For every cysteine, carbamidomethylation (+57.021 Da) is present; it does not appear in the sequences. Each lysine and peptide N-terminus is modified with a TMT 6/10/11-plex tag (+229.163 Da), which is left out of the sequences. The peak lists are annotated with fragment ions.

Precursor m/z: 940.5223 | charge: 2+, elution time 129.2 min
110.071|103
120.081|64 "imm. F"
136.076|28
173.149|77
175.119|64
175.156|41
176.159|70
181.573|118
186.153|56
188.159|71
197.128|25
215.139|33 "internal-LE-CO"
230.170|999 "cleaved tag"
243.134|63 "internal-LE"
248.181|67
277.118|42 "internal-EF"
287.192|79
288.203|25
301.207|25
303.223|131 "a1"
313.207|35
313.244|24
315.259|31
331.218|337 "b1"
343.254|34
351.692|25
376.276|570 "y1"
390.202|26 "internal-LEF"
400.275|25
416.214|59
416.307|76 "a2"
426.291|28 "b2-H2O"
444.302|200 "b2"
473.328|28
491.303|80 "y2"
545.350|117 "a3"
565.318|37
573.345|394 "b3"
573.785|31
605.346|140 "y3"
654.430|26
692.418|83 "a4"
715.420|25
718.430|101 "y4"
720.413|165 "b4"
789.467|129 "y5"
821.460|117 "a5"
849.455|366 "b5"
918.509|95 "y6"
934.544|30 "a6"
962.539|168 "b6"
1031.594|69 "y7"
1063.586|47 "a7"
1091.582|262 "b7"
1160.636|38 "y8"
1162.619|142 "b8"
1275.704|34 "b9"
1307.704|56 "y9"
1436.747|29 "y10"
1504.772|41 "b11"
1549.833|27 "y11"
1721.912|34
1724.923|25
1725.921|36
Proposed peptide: TLEFELEALNDK
Posterior probability: 0.99
Not ruled out: none close
Modifications: only the fixed ones
Calculated mass: 1879.0344 Da
Intensity explained: 80%
Bond coverage: 11 of 11
Source protein: Intersectin-1 (Itsn1, Q9Z0R4)
Protein's organism: Mus musculus
Precursor neutral mass: 1879.030 Da

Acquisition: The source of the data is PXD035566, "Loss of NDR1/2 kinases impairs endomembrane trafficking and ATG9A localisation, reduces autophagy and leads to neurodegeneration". The sample was prepared from Mus musculus. Sample conditions: strain: C57BL/6J background; material: hippocampus; time: postnatal day 20; extract: total proteome (phospho-enrichment flow-through), high-pH reversed-phase fraction; tmt mix: 5 control and 5 Ndr1/2 double knockout hippocampi; fraction: high-pH fraction 4. Enzyme: trypsin. Recorded with HCD fragmentation (instrument: Orbitrap Eclipse).